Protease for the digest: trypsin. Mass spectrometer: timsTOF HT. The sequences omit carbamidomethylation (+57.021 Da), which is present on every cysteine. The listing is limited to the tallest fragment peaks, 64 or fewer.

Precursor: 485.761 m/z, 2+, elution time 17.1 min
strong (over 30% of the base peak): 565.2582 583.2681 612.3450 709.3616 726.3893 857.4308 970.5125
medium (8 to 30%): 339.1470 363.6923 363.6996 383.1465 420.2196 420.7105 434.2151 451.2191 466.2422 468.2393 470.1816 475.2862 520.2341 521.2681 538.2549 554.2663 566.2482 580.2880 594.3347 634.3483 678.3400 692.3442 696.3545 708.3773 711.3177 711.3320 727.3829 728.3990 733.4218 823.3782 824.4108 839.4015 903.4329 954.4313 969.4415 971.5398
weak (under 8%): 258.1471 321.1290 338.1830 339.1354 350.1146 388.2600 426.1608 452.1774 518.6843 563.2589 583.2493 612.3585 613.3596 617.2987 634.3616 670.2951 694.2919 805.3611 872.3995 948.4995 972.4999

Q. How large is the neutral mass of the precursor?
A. 969.507 Da, calculated as (m/z − 1.00728) × 2.

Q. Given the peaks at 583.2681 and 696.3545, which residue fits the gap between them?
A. Taking the difference yields 113.0864, in agreement with leucine or isoleucine (L/I), residue mass 113.0841.

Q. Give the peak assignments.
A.
388.2600,y3
475.2862,y4
612.3450,y5
726.3893,y6
363.6996,y6^2
857.4308,y7
583.2681,b5
696.3545,b6
824.4108,b7
258.1471,y2-17
594.3347,y5-18
708.3773,y6-18
709.3616,y6-17
420.2196,y7-18^2
420.7105,y7-17^2
565.2582,b5-18
566.2482,b5-17
678.3400,b6-18
970.5125,prec
338.1830,internal HSI
466.2422,internal HSIQ
470.1816,internal MNHS

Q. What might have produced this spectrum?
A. IMNHSIQK, 0.99

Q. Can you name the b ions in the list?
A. b5, b6 and b7.